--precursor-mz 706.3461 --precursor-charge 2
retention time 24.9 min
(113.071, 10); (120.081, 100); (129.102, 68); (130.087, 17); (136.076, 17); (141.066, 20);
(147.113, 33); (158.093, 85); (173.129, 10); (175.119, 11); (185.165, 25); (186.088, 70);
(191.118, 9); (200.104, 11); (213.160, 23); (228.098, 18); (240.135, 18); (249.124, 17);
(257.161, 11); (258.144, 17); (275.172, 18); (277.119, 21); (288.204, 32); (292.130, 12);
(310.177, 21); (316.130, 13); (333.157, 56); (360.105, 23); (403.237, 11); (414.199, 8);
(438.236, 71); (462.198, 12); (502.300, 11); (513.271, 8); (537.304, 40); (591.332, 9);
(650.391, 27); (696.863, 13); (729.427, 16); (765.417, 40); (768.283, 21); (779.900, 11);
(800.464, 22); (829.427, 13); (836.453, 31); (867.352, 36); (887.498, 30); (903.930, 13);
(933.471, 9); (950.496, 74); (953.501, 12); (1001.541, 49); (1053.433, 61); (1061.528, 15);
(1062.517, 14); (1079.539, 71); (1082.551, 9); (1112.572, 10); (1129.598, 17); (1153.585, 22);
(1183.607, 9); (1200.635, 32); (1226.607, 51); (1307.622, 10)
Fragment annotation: 147.113 (y1) | 275.172 (y2) | 438.236 (y3) | 537.304 (y4) | 650.391 (y5) | 765.417 (y6) | 836.453 (y7) | 950.496 (y8) | 1079.539 (y9) | 1226.607 (y10) | 186.088 (b2) | 333.157 (b3) | 462.198 (b4) | 129.102 (y1-H2O) | 130.087 (y1-NH3) | 257.161 (y2-H2O) | 258.144 (y2-NH3) | 933.471 (y8-NH3) | 1061.528 (y9-H2O) | 1062.517 (y9-NH3) | 316.130 (b3-NH3) | 158.093 (a2) | 249.124 (internal FE-CO) | 277.119 (internal FE) | 292.130 (internal YQ) | 414.199 (internal NADI) | 120.081 (immonium F) | 136.076 (immonium Y)
Suggested sequence: NAFENADIVYQK
Confidence in the match: 99%
Molecular formula: C63H94N16O21
Calculated monoisotopic mass: 1410.6779 Da
Precursor error: -0.2 ppm
Matched intensity: 60%
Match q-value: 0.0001
From protein: Archaeal Rqc2 homolog aRqcH (rqcH, Q6LYG3)
Protein's organism: Methanococcus maripaludis
Measured neutral mass: 1410.678 Da
Stretches of unproven order: N1-A2
Probable co-eluting peptide: VLAQNSANIVDIR (2+), giving 175.119 (y1) | 213.160 (b2) | 288.204 (y2) | 502.300 (y4) | 729.427 (y6) | 800.464 (y7) | 887.498 (y8) | 1001.541 (y9) | 1129.598 (y10) | 1200.635 (y11)

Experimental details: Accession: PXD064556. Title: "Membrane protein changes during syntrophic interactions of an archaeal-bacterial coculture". Species listed for the study: Nitratidesulfovibrio vulgaris str. Hildenborough and Methanococcus maripaludis S2. Stationary-phase cells pelleted, washed, sonicated in Tris; 100 µg protein reduced, alkylated and trypsin-digested by protein aggregation capture; peptides analysed by EASY nanoLC1000 with Orbitrap Exploris 480 MS/MS, label-free. Sample details: treatment: monoculture; material: whole cells; medium: CCMA medium, anaerobic, 37 °C; time: stationary phase. Enzyme used for proteolysis: trypsin. Instrument used: Orbitrap Exploris 480. Fragmentation used: HCD.